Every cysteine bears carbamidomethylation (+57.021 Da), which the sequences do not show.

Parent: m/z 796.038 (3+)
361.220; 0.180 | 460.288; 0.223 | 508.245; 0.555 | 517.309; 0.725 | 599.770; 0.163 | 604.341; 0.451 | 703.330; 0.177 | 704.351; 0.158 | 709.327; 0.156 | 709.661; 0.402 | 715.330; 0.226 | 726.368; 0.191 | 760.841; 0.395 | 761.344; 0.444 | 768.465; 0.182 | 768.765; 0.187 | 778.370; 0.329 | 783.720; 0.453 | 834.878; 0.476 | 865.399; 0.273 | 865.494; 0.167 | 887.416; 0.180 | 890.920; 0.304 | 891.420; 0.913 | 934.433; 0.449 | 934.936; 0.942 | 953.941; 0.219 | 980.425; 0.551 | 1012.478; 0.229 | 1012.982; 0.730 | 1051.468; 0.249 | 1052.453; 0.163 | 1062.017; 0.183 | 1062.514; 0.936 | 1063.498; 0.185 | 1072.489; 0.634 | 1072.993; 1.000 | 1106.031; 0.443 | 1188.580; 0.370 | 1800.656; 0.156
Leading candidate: EIPDASISFEVFADDLETMEK
P(correct): 90%
Theoretical neutral mass: 2385.0934 Da | Share of listed intensity explained: 29% | Precursor neutral mass: 2385.092 Da | Residues the ladder does not order: E1-I2, P3-S6, S8-V11, D15-E17, T18-K21
Annotated peaks:
y4+	508.245
y10++	599.770
y19+++	715.330
b7+	726.368
y7+	865.399
y15++	887.416
y8+	980.425
y9+	1051.468
y19++	1072.489
y19++ iso1	1072.993
b11+	1188.580

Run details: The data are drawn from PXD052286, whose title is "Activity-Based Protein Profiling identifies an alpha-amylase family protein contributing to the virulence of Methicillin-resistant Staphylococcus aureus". Biological source: Staphylococcus aureus. Sample details: strain: USA300 JE2; material: cells; medium: tryptic soy agar with 100 mM MgCl2; time: 24 h growth; extract: streptavidin enrichment of probe-labelled proteins. Protein cleavage by trypsin. MS/MS on LTQ Orbitrap, fragmentation by CID.